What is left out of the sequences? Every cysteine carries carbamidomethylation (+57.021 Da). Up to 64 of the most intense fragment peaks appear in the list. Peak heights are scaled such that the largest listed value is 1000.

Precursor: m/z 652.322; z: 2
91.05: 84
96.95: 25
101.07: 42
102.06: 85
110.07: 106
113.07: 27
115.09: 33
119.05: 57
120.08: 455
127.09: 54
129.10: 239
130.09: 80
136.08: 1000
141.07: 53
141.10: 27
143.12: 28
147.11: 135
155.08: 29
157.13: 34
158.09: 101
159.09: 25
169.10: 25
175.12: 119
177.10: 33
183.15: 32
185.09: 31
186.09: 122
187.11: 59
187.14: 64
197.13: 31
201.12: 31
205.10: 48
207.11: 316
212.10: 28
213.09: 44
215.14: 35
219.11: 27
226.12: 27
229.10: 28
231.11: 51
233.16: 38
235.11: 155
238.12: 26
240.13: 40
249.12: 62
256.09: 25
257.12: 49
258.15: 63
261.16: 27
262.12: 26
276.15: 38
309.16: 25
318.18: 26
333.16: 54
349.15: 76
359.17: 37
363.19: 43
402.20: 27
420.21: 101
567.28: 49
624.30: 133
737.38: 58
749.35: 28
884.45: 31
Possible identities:
- YANAFLGFGSEK (high)
Molecular formula: C61H86N14O18 | Monoisotopic mass: 1302.6245 Da | Matched intensity: 71% | Bond coverage: 10 of 11 | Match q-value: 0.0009 | Order not fixed by the main ion series: Y1-A2
Peak labels:
- y1, 147.11
- y2, 276.15
- y3, 363.19
- y4, 420.21
- y5, 567.28
- y6, 624.30
- y7, 737.38
- y8, 884.45
- b2, 235.11
- b3, 349.15
- y1-H2O, 129.10
- y1-NH3, 130.09
- y2-H2O, 258.15
- y4-H2O, 402.20
- a2, 207.11
- internal AN-CO, 158.09
- internal GF-CO, 177.10
- internal AN, 186.09
- internal GF, 205.10
- internal AF, 219.11
- internal FL-CO, 233.16
- internal ANA, 257.12
- internal FL, 261.16
- internal GFG, 262.12
- internal FLG, 318.18
- internal NAF, 333.16
- E immonium, 102.06
- F immonium, 120.08
- Y immonium, 136.08

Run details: The digesting enzyme was trypsin. The spectra were recorded with HCD fragmentation.